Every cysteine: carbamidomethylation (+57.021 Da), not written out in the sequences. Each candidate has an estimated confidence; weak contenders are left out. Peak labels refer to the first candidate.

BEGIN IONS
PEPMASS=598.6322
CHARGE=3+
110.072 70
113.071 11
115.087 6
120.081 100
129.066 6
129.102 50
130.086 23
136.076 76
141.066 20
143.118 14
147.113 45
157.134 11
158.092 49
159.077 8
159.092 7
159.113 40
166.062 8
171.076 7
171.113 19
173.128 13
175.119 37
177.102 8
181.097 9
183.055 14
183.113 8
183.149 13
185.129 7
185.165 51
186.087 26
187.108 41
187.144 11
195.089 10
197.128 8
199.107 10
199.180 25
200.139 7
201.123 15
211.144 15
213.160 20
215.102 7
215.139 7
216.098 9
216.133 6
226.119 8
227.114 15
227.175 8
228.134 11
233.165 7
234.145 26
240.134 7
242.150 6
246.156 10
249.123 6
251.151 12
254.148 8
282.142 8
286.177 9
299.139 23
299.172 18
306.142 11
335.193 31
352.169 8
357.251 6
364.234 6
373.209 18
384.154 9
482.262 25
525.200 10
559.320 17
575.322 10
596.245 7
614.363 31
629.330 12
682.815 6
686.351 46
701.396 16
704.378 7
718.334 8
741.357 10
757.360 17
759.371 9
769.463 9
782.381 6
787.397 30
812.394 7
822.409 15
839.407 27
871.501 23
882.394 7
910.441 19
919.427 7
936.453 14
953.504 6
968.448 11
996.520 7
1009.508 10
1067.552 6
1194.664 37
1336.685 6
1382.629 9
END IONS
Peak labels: {"110.072": "Imm-H", "120.081": "Imm-F", "129.102": "y1-H2O+", "130.086": "y1-NH3+", "147.113": "y1+", "158.092": "a2+", "159.092": "y3-H2O++", "186.087": "b2+", "216.133": "y2-H2O+", "234.145": "y2+", "282.142": "b3-NH3+", "299.172": "b3+", "306.142": "int TGF", "335.193": "y3+", "352.169": "int GFF", "364.234": "int LIH", "482.262": "y4+", "629.330": "y5+", "682.815": "y13-H2O++", "686.351": "y6+", "787.397": "y7+", "822.409": "b8+", "919.427": "b9-NH3+", "936.453": "b9+", "1382.629": "y13+"}
Best match: NALIHGTDNATGFFTSK
How sure: firm, 99%
Modifications: none | Precursor mass error: +0.2 ppm | Cleavages seen: 12 of 16 | Observed mass: 1792.875 Da | Order not shown by the fragments: N1-A2, H5-D8

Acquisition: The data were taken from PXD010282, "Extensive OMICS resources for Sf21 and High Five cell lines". The study covers Spodoptera frugiperda and Trichoplusia ni. Conditions of this sample: strain: Sf21; material: cells; extract: tryptic peptides, high pH reversed-phase prefractionated; method: MaxQuant Andromeda peak list, HCD FTMS. Proteins were subjected to digestion with trypsin. Fragment m/z values are singly charged equivalents where a charge could be assigned, and as recorded otherwise.